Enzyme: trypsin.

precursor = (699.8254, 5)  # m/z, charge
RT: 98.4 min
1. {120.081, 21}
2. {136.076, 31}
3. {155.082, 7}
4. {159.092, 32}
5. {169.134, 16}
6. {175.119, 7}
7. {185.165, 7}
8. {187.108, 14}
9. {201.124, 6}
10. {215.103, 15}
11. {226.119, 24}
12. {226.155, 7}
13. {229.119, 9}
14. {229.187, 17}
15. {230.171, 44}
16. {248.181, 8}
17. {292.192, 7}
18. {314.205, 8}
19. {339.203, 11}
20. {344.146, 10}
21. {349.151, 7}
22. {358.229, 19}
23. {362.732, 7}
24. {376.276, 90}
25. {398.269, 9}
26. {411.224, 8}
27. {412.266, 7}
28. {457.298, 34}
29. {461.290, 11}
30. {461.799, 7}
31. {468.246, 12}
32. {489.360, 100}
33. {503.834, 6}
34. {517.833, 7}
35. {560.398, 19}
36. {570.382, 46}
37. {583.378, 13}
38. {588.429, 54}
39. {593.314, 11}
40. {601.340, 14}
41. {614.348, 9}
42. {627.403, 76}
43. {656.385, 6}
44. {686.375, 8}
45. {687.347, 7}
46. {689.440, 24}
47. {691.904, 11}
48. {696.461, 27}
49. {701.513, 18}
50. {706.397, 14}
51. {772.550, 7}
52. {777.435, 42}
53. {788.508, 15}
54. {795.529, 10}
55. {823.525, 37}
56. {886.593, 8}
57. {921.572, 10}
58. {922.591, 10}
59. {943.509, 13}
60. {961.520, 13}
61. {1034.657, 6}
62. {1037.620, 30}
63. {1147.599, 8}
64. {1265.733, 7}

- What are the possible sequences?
  - (+229.16)-QVIGPVVDVEFPAGK(+229.16)LPQIYNALVIK(+229.16) - very high

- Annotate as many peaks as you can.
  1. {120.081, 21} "imm. F"
2. {136.076, 31} "imm. Y"
3. {155.082, 7} "int. GP"
4. {159.092, 32} "?"
5. {169.134, 16} "?"
6. {175.119, 7} "?"
7. {185.165, 7} "?"
8. {187.108, 14} "int. VD-CO"
9. {201.124, 6} "int. VE-CO"
10. {215.103, 15} "int. VD"
11. {226.119, 24} "int. PQ"
12. {226.155, 7} "?"
13. {229.119, 9} "int. VE"
14. {229.187, 17} "?"
15. {230.171, 44} "whole tag"
16. {248.181, 8} "?"
17. {292.192, 7} "?"
18. {314.205, 8} "?"
19. {339.203, 11} "int. LPQ"
20. {344.146, 10} "int. DVE"
21. {349.151, 7} "int. YNA"
22. {358.229, 19} "b1"
23. {362.732, 7} "?"
24. {376.276, 90} "y1"
25. {398.269, 9} "?"
26. {411.224, 8} "int. PVVD"
27. {412.266, 7} "?"
28. {457.298, 34} "b2"
29. {461.290, 11} "?"
30. {461.799, 7} "?"
31. {468.246, 12} "?"
32. {489.360, 100} "y2"
33. {503.834, 6} "?"
34. {517.833, 7} "?"
35. {560.398, 19} "?"
36. {570.382, 46} "b3"
37. {583.378, 13} "int. PAGK(+229.16)"
38. {588.429, 54} "y3"
39. {593.314, 11} "?"
40. {601.340, 14} "?"
41. {614.348, 9} "?"
42. {627.403, 76} "b4"
43. {656.385, 6} "?"
44. {686.375, 8} "?"
45. {687.347, 7} "int. PQIYNA"
46. {689.440, 24} "?"
47. {691.904, 11} "?"
48. {696.461, 27} "int. K(+229.16)LPQ"
49. {701.513, 18} "y4"
50. {706.397, 14} "?"
51. {772.550, 7} "y5"
52. {777.435, 42} "?"
53. {788.508, 15} "?"
54. {795.529, 10} "a6"
55. {823.525, 37} "b6"
56. {886.593, 8} "y6"
57. {921.572, 10} "?"
58. {922.591, 10} "b7"
59. {943.509, 13} "?"
60. {961.520, 13} "?"
61. {1034.657, 6} "?"
62. {1037.620, 30} "b8"
63. {1147.599, 8} "?"
64. {1265.733, 7} "b10"